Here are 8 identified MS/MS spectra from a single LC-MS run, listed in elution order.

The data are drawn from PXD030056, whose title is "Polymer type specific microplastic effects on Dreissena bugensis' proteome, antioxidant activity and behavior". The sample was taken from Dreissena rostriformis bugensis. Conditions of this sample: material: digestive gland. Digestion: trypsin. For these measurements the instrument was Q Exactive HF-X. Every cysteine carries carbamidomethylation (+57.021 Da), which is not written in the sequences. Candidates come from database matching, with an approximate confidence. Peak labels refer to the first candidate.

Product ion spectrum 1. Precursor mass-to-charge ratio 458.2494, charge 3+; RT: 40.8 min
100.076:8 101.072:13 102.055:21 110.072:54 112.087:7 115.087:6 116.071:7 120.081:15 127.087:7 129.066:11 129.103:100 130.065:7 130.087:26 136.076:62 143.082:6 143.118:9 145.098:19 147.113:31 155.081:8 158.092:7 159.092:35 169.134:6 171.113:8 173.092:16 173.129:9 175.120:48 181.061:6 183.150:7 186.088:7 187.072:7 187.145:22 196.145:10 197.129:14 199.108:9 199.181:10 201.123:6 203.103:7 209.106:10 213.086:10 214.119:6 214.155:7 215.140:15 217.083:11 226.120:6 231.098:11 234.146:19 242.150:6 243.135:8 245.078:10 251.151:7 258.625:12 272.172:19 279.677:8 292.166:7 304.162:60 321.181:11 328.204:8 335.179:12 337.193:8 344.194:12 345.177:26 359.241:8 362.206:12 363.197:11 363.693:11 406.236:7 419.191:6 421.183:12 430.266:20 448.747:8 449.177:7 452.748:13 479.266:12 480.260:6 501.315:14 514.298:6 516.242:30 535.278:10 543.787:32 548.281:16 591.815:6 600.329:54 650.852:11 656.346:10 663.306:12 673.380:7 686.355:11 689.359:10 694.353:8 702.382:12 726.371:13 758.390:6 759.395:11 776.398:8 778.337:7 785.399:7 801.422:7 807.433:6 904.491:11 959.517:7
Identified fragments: 101.072 [imm Q]; 102.055 [imm E]; 112.087 [imm R-NH3]; 145.098 [a2]; 155.081 [b2-H2O]; 158.092 [y1-NH3]; 173.092 [b2]; 175.120 [y1]; 359.241 [y3]; 479.266 [y9^2]; 501.315 [y5]; 535.278 [y10-NH3^2]; 543.787 [y10^2]; 591.815 [y11-NH3^2]; 600.329 [y11^2]; 650.852 [y12^2]; 686.355 [b6]; 801.422 [y8]
Putative IDs: {"ATIERDGQAAALR at M+1": 0.99}
Residues the ladder does not order: G7-Q8, A11-L12

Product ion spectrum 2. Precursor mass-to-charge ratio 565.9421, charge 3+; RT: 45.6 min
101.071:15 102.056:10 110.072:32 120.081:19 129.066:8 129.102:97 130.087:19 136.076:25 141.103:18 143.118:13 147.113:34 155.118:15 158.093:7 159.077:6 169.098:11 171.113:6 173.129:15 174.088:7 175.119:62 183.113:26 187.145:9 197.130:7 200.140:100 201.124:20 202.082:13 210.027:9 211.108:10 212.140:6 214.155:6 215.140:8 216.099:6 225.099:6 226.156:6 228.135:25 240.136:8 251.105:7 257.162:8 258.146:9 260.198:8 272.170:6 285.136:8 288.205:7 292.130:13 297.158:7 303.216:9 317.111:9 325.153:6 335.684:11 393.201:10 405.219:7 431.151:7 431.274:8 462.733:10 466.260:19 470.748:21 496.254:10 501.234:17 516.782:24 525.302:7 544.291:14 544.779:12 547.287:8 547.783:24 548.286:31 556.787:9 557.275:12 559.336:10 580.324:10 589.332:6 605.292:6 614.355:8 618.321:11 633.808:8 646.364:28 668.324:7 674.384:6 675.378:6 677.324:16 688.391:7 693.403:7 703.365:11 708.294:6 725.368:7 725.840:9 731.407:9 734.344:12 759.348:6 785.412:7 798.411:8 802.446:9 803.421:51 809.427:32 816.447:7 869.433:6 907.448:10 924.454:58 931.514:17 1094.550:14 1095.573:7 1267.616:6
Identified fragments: 101.071 [imm Q]; 136.076 [imm Y]; 158.093 [y1-NH3]; 175.119 [y1]; 200.140 [a2]; 211.108 [b2-NH3]; 228.135 [b2]; 303.216 [y2]; 317.111 [int. SGDG]; 325.153 [b3-NH3]; 405.219 [y6^2]; 431.274 [y3]; 462.733 [y7^2]; 547.783 [y9^2]; 548.286 [y9^2 M+1]; 559.336 [y4]; 605.292 [y10^2]; 633.808 [y11^2]; 646.364 [y5]; 668.324 [y12-H2O^2]; 677.324 [y12^2]; 725.840 [y13-NH3^2]; 734.344 [y13^2]; 809.427 [y6]; 924.454 [y7]; 1094.550 [y9]
Putative IDs: {"NLNSGDGIDYSQQKR at M+1": 0.99}
Residues the ladder does not order: N1-L2, G7-I8

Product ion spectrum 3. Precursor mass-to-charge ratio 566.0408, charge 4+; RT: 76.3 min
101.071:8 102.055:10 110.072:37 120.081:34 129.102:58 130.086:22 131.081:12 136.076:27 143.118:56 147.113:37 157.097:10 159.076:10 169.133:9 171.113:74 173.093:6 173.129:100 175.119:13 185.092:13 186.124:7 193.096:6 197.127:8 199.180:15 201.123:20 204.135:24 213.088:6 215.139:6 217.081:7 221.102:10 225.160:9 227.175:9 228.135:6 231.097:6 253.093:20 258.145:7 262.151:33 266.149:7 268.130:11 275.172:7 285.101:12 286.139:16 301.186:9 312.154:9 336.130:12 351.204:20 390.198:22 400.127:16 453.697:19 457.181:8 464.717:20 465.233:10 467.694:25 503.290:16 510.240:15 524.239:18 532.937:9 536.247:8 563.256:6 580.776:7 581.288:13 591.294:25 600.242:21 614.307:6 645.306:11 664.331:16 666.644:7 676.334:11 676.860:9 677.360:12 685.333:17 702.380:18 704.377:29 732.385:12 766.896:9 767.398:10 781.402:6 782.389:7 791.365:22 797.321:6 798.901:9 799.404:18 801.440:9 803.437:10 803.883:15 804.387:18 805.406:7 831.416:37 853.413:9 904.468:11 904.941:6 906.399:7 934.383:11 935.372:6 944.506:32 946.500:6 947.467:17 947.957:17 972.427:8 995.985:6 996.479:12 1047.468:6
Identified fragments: 101.071 [imm Q]; 102.055 [imm E]; 110.072 [imm H]; 129.102 [y1-H2O]; 130.086 [y1-NH3]; 143.118 [a2]; 147.113 [y1]; 171.113 [b2]; 228.135 [int. LGG]; 258.145 [y2-H2O]; 268.130 [int. PST-H2O]; 286.139 [int. PST]; 390.198 [y4]; 503.290 [y5]; 614.307 [y6-NH3]; 664.331 [y18^3]; 702.380 [y7]; 803.883 [y14^2]; 804.387 [y14^2 M+1]; 831.416 [y8]; 853.413 [y15^2]; 944.506 [y9]; 947.467 [y17^2]; 995.985 [y18^2]; 996.479 [y18^2 M+1]
Putative IDs: {"VAVPSTVHCDHLIEAQLGGEK at M+1": 0.99}
Residues the ladder does not order: V1-A2, S5-T6, H8-L12, A15-Q16, G18-E20

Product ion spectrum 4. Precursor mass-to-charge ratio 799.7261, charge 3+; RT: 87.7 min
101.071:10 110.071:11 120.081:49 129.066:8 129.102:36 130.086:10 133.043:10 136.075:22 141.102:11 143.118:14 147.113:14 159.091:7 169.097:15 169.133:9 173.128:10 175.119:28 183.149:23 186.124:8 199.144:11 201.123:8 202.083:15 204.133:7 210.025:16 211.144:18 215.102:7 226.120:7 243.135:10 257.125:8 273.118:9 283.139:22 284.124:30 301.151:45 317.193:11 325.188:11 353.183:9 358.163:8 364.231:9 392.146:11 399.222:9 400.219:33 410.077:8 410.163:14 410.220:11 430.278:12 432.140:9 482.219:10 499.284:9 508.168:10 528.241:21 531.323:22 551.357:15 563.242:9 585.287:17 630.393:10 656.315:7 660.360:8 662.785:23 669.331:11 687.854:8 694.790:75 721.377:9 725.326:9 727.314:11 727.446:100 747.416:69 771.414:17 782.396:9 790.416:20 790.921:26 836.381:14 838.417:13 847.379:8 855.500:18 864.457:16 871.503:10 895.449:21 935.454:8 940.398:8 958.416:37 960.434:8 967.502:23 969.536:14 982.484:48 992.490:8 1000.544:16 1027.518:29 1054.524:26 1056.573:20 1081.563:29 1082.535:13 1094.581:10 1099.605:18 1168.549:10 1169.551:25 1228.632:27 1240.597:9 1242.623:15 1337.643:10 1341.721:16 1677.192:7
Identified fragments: 101.071 [imm Q]; 110.071 [imm H]; 120.081 [imm F]; 129.102 [y1-H2O]; 130.086 [y1-NH3]; 133.043 [imm C(cam)]; 136.075 [imm Y]; 143.118 [a2]; 147.113 [y1]; 202.083 [int. SGG]; 301.151 [int. VSGG]; 325.188 [y5-NH3^2]; 528.241 [b9^2]; 551.357 [y4]; 838.417 [y7]; 895.449 [y8]; 940.398 [b8-H2O]; 958.416 [b8]; 982.484 [y9]; 1081.563 [y10]; 1168.549 [b10]; 1169.551 [b10 M+1]; 1228.632 [y11]; 1341.721 [y12]
Putative IDs: {"GICFHSQQPLFVSGGDDYKIK at M+1": 0.90}
Residues the ladder does not order: G1-Q8, G15-D17, Y18-I20

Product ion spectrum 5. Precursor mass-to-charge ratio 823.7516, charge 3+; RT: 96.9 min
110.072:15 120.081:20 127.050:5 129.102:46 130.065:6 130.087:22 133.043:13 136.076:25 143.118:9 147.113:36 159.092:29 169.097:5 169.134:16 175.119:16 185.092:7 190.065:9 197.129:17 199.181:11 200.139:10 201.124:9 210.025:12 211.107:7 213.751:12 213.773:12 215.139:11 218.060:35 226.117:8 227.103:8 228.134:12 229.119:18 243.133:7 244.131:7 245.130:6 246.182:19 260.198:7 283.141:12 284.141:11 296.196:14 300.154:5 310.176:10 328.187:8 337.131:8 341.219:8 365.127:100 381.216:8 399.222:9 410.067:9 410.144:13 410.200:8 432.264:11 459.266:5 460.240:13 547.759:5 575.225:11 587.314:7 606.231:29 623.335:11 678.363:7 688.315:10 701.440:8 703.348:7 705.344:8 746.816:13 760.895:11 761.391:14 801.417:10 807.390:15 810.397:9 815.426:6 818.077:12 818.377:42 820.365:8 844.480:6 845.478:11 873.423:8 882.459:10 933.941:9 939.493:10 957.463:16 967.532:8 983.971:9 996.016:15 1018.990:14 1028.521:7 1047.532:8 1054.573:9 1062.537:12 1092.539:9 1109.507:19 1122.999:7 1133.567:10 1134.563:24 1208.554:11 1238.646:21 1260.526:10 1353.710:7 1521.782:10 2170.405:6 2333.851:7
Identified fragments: 110.072 [imm H]; 120.081 [imm F]; 129.102 [y1-H2O]; 130.087 [y1-NH3]; 133.043 [a1]; 147.113 [y1]; 159.092 [imm W]; 190.065 [a2]; 218.060 [b2]; 246.182 [y2]; 283.141 [int. PAN]; 310.176 [int. EVV-H2O]; 328.187 [int. EVV]; 337.131 [a3]; 341.219 [int. LNL]; 365.127 [b3]; 399.222 [int. EVVA]; 432.264 [y3]; 575.225 [b5-NH3]; 688.315 [b6-NH3]; 701.440 [y6]; 705.344 [b6]; 760.895 [y14^2]; 761.391 [y14^2 M+1]; 820.365 [b7]; 882.459 [y16^2]; 933.941 [b17^2]; 967.532 [y8]; 996.016 [y18^2]; 1018.990 [b19^2]; 1054.573 [y9]; 1238.646 [y11]
Putative IDs: {"CGFLNLDKPANPSSHEVVAWVK at M+1": 0.99}
Residues the ladder does not order: C1-G2, N5-L6, P9-N11, P12-S13, H15-E16, V18-A19

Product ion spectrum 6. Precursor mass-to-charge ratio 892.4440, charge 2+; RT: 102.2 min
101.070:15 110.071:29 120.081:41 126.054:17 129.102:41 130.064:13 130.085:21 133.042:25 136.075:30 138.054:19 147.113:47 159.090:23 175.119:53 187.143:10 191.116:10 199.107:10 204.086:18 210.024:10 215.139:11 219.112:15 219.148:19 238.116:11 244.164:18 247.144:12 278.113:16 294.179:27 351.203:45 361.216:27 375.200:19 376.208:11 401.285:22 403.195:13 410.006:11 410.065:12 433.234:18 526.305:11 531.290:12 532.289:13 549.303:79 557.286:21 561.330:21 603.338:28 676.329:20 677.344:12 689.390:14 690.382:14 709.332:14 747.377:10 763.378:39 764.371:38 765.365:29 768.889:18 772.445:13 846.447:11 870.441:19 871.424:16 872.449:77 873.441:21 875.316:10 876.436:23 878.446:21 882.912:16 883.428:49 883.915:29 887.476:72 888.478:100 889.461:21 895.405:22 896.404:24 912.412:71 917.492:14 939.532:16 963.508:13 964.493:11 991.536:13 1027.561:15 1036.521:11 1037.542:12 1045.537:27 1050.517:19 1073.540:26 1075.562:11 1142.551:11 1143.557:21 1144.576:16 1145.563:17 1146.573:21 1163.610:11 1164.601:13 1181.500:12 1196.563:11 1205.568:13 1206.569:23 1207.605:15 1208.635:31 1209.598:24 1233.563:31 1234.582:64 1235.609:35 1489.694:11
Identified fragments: 101.070 [imm Q]; 120.081 [imm F]; 129.102 [y1-H2O]; 130.085 [y1-NH3]; 133.042 [imm C(cam)]; 147.113 [y1]; 159.090 [imm W]; 294.179 [y2]; 351.203 [y3]; 375.200 [int. QFV]; 403.195 [int. PTGF]; 526.305 [b4]; 531.290 [y5-H2O]; 532.289 [y5-H2O M+1]; 549.303 [y5]; 709.332 [y6]; 772.445 [b6]; 870.441 [b7-NH3]; 887.476 [b7]; 888.478 [b7 M+1]; 895.405 [y7]; 896.404 [y7 M+1]; 1073.540 [b8]; 1233.563 [b9]
Putative IDs: {"RQIQFVDWCPTGFK at M+2": 0.99}
Residues the ladder does not order: R1-Q4, F5-V6, P10-T11

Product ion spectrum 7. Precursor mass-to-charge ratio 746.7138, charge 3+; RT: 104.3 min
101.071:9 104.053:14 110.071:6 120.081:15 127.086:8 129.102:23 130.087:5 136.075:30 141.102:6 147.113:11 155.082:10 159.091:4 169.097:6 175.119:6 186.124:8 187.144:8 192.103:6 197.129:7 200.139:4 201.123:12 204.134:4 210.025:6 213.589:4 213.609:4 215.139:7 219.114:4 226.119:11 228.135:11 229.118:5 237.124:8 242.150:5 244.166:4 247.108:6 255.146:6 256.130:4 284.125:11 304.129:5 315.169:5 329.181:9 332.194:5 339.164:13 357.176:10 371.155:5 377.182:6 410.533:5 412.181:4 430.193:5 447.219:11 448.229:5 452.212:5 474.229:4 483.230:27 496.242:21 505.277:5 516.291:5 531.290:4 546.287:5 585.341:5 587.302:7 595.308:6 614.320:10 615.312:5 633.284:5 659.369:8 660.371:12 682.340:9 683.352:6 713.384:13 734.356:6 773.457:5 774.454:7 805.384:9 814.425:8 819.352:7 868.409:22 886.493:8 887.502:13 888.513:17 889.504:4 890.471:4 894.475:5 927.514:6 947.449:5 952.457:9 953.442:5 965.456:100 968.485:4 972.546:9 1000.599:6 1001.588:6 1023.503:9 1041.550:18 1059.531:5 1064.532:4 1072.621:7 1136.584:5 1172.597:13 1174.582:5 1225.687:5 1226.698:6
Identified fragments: 104.053 [imm M]; 129.102 [y1-H2O]; 130.087 [y1-NH3]; 136.075 [imm Y]; 147.113 [y1]; 169.097 [b2-NH3]; 186.124 [b2]; 284.125 [int. PGE]; 315.169 [b3]; 329.181 [int. TLN]; 371.155 [int. PGES]; 412.181 [b4-H2O]; 430.193 [b4]; 474.229 [y9-H2O^2]; 483.230 [y9^2]; 496.242 [y4]; 595.308 [y5]; 614.320 [b6]; 633.284 [int. PGESVY]; 682.340 [y6]; 713.384 [b7]; 814.425 [b8]; 868.409 [y8]; 927.514 [b9]; 947.449 [y9-H2O]; 965.456 [y9]; 1041.550 [b10]; 1064.532 [y10]; 1172.597 [b11]
Putative IDs: {"GKEDALVTLNMVPGESVYGEK at M+2": 0.99}
Residues the ladder does not order: G1-K2, A5-L6, G14-E15, Y18-E20

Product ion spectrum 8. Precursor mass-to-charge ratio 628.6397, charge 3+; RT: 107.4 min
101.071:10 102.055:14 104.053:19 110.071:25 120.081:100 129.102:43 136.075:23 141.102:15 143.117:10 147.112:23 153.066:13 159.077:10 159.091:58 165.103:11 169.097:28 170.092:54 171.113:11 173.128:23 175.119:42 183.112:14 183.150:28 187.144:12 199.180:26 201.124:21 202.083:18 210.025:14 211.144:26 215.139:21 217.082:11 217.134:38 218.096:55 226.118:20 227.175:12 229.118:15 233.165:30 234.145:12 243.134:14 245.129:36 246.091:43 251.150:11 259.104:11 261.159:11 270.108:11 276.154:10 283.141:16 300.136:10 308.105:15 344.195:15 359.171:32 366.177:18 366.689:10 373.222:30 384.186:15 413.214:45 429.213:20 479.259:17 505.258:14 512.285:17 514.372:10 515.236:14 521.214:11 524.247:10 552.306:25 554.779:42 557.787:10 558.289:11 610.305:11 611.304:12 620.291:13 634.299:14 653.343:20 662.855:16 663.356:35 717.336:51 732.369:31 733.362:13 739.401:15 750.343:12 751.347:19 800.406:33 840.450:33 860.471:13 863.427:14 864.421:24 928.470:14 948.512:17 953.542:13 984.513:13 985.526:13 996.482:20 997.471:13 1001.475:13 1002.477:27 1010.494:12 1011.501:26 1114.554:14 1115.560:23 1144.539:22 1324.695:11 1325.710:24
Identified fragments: 102.055 [imm E]; 104.053 [imm M]; 110.071 [imm H]; 129.102 [y1-H2O]; 147.112 [y1]; 218.096 [a2]; 246.091 [b2]; 276.154 [y2]; 359.171 [b3]; 413.214 [y3]; 512.285 [y4]; 554.779 [y10-NH3^2]; 739.401 [y6]; 840.450 [y7]; 953.542 [y8]
Putative IDs: {"NMILDDGGDLTNLVHEK": 0.99}
Precursor error: -6.5 ppm
Residues the ladder does not order: N1-M2, L4-D9, N12-L13